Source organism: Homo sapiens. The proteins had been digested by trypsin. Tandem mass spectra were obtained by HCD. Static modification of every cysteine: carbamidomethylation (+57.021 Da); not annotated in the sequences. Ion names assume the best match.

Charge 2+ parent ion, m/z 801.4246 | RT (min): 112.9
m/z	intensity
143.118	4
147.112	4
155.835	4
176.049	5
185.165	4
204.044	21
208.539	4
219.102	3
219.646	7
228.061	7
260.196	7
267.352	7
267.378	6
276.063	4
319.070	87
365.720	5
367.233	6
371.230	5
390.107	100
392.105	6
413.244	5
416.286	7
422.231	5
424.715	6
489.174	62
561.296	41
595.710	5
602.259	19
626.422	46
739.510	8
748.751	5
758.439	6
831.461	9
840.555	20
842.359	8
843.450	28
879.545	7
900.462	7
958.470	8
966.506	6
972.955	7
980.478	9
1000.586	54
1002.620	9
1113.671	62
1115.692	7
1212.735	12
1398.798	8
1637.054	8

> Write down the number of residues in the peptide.
A total of 14 residues.

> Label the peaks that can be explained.
y1 +K	147.112
y2 +L	260.196
y4 +GV	416.286
y6 +PL	626.422
y7 +L	739.510
y8 +T	840.555
y9 +C	1000.586
y10 +L	1113.671
y11 +V	1212.735
y13 +DA	1398.798
b1 +(carb)-C	204.044
b2 +D	319.070
b3 +A	390.107
b4 +V	489.174
b5 +L	602.259
a1	176.049
internal-PLGV	367.233

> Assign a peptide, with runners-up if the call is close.
(carb)-CDAVLCTLPLGVLK
Confidence: high, 99%

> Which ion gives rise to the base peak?
The signal at m/z 390.107 is annotated b3: the first 3 residues (CDA), charge 1+.

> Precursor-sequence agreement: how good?
m/z (calc) = 801.4231; error = +1.8 ppm.